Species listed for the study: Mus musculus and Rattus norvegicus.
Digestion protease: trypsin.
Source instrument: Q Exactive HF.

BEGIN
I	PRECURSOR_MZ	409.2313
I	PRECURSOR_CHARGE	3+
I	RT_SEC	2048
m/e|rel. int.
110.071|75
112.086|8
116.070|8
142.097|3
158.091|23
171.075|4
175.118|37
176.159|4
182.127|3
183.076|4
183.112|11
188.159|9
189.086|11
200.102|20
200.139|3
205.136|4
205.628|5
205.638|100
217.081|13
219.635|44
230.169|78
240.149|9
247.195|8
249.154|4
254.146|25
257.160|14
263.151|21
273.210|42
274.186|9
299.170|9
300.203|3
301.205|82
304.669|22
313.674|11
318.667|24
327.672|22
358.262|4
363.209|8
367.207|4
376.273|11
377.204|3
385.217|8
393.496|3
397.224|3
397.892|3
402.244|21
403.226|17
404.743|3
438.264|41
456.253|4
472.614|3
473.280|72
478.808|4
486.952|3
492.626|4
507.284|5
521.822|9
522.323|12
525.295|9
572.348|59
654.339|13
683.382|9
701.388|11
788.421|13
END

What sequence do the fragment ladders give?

Precursor: m/z 409.2313; charge: 3+; neutral mass: 1224.672 Da.

y ions in order from the C-terminus, measured from water plus a proton (19.018):
y1 175.118: +156.100 = R
y2 274.186: +99.068 = V
y3 402.244: +128.058 = Q
y4 473.280: +71.036 = A
y5 572.348: +99.068 = V
y6 701.388: +129.040 = E
y7 788.421: +87.033 = S
Beyond the last y ion, up to the whole peptide (MH+): 437.26 = maybe A + H, after taking off the terminal +229.16; order not shown

We read the b series from the N-terminus, starting from a proton (1.007):
b1 301.205: +300.198 = A with the terminal +229.16
b2 438.264: +137.059 = H
b3 525.295: +87.031 = S
b4 654.339: +129.044 = E

matched_peptide = [TMT6plex]-AHSEVAQVR; calculated_mass = 1224.678 Da.

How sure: secure
Fragment annotation: 110.07 imm(H), 112.09 imm(R-NH3), 158.09 y_1-NH3, 175.12 y_1, 189.09 internal SE-CO, 200.10 internal AQ, 217.08 internal SE, 219.64 b_2 2+, 230.17 cleaved tag, 254.15 b_3-H2O 2+, 257.16 y_2-NH3, 263.15 b_3 2+, 273.21 a_1, 274.19 y_2, 299.17 internal VAQ, 301.21 b_1, 318.67 b_4-H2O 2+, 327.67 b_4 2+, 377.20 b_5 2+, 385.22 y_3-NH3, 402.24 y_3, 403.23 prec-H2O 3+, 438.26 b_2, 456.25 y_4-NH3, 473.28 y_4, 507.28 b_3-H2O, 525.30 b_3, 572.35 y_5, 654.34 b_4, 683.38 y_6-H2O, 701.39 y_6, 788.42 y_7